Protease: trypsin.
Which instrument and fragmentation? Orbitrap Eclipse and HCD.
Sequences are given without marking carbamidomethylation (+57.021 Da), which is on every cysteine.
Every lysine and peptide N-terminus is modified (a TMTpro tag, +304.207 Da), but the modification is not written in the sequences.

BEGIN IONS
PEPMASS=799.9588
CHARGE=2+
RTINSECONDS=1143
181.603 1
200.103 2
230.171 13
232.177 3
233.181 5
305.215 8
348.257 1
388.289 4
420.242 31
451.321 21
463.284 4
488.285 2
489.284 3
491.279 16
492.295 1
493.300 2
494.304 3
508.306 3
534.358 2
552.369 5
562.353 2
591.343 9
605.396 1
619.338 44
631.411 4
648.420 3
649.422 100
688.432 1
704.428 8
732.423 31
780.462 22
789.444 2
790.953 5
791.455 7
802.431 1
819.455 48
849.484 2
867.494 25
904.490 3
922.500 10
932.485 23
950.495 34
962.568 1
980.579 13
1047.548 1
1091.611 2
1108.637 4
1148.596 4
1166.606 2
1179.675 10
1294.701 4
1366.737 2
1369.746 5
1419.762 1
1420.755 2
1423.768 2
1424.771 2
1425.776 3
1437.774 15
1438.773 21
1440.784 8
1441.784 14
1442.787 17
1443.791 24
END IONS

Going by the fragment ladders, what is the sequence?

Precursor (2+) at m/z 799.9588: neutral mass 1597.903 Da.

y ions in order from the C-terminus, measured from water plus a proton (19.018):
y1 451.321: +432.303 = K(+304.21)
y2 552.369: +101.048 = T
y3 649.422: +97.053 = P
y4 780.462: +131.040 = M
y5 867.494: +87.032 = S
y6 980.579: +113.085 = L/I
y7 1108.637: +128.058 = Q
y8 1179.675: +71.038 = A
Beyond the last y ion, up to the whole peptide (MH+): 419.24 = D with the terminal +304.21

b-ion series, N-terminus onward, starting at 1.007 (a proton):
b1 420.242: +419.235 = D with the terminal +304.21
b2 491.279: +71.037 = A
b3 619.338: +128.059 = Q
b4 732.423: +113.085 = L/I
b5 819.455: +87.032 = S
b6 950.495: +131.040 = M
b7 1047.548: +97.053 = P
b8 1148.596: +101.048 = T
Between the last b ion and the whole peptide (MH+ - H2O): 432.30 = K(+304.21)

The peptide comes out as DAQLSMPTK, calculated mass 1597.899 Da. These steps cannot tell L from I.

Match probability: 0.99
Ion assignments:
451.32 y1
552.37 y2
649.42 y3
780.46 y4
867.49 y5
980.58 y6
1108.64 y7
1179.68 y8
420.24 b1
491.28 b2
619.34 b3
732.42 b4
819.46 b5
950.50 b6
1047.55 b7
1148.60 b8
534.36 y2-H2O
631.41 y3-H2O
849.48 y5-H2O
962.57 y6-H2O
1091.61 y7-NH3
802.43 b5-NH3
932.49 b6-H2O
463.28 a2
591.34 a3
704.43 a4
791.46 a5
922.50 a6
790.95 p-H2O 2+
200.10 int. AQ
305.22 intact tag